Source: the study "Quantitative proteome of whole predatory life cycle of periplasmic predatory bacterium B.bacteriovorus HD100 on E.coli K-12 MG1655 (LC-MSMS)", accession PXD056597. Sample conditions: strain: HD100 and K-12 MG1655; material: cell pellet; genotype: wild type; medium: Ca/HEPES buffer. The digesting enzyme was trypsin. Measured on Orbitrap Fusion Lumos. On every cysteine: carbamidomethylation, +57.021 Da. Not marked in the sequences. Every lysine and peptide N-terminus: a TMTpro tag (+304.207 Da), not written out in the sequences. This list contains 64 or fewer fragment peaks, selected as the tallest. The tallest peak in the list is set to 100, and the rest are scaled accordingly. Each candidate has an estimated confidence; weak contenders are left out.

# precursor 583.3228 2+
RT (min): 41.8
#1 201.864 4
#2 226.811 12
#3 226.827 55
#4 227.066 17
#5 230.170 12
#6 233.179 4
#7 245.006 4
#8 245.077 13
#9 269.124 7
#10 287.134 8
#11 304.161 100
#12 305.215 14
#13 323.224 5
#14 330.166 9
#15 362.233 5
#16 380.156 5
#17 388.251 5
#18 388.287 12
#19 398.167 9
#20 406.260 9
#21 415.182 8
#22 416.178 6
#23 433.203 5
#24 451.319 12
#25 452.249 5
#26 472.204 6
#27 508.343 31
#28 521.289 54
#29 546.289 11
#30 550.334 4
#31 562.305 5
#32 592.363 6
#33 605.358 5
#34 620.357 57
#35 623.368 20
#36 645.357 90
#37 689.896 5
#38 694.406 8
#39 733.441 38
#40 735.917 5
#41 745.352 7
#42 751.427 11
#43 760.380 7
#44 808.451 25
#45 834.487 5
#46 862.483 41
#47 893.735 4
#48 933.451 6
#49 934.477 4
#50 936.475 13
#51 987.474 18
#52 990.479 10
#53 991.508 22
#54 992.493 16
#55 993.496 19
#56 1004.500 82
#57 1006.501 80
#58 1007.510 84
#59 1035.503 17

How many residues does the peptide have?
It has 7 residues.

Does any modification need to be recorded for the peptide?
No, none.

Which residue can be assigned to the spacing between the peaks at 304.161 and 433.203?
The residue matching the gap of 129.042 is glutamate (E), residue mass 129.043.

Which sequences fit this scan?
TDVIEER [firm]

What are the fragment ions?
{"y2+": 304.161, "y5+": 645.357, "b3+": 620.357, "b2+": 521.289, "b5+": 862.483, "b4+": 733.441, "tag ion": 305.215, "y4+": 546.289, "b1+": 406.260, "y2-NH3+": 287.134, "y6+": 760.380, "y3-NH3+": 416.178, "a3+": 592.363, "y3+": 433.203, "a5+": 834.487}

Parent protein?
Magnesium and cobalt transport protein (corA, Q6MP36), residues 142 to 148.

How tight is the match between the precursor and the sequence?
Taking 583.3228 as the calculated m/z, the error equals -0.1 ppm.